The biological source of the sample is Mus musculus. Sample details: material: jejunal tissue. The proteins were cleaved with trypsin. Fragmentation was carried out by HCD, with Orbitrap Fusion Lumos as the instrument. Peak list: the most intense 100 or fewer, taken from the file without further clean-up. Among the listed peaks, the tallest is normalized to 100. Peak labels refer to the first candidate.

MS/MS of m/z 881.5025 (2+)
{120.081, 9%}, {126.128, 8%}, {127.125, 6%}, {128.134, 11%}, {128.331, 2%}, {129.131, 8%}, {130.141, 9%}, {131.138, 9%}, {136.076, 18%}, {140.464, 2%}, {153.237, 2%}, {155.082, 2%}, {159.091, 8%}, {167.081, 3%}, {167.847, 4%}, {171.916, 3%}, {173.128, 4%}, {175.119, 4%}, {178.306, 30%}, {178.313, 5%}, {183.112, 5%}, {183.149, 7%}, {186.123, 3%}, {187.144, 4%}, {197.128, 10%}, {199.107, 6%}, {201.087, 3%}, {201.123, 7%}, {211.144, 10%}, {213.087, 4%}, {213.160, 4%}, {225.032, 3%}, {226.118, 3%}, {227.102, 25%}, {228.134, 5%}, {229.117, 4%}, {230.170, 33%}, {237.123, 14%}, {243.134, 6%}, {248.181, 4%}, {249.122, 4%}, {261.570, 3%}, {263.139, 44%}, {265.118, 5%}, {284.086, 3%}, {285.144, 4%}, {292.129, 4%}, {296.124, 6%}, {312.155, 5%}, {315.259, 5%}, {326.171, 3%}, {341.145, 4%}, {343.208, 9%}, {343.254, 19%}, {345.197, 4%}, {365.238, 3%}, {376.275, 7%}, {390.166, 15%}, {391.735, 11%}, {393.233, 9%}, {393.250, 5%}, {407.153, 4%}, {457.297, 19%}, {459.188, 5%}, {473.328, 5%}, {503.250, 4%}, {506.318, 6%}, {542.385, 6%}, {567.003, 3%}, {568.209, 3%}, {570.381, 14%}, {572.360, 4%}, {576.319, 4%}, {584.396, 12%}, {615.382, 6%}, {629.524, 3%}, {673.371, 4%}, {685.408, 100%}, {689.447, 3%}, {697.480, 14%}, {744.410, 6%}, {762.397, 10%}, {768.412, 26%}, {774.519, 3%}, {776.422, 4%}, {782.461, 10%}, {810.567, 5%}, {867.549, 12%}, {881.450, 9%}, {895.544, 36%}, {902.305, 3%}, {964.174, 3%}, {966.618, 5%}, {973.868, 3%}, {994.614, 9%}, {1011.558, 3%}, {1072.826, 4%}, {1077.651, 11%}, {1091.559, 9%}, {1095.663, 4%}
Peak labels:
mz,ion
263.139,y2
343.254,b1
457.297,b2
570.381,b3
685.408,b4
782.461,b5
895.544,b6
994.614,b7
1095.663,b8
1077.651,b8-H2O
315.259,a1
542.385,a3
867.549,a6
966.618,a7
326.171,IDP internal
120.081,F immonium
136.076,Y immonium
230.170,whole tag
126.128,reporter ion
127.125,reporter ion
128.134,reporter ion
129.131,reporter ion
130.141,reporter ion
131.138,reporter ion
Possible identities: {"(+229.16)-INIDPLVTYQLPF": "99%"}
PTMs: a TMT 6/10/11-plex tag on the N-terminus; Chemical formula: C82[13C]4H133N16[15N]O22; Monoisotopic mass: 1760.9916 Da; Bonds covered: 9 of 12; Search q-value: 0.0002; Protein match: Alcohol dehydrogenase 6A (class V) (Adh6a, E9Q5Z6); Location: 341-353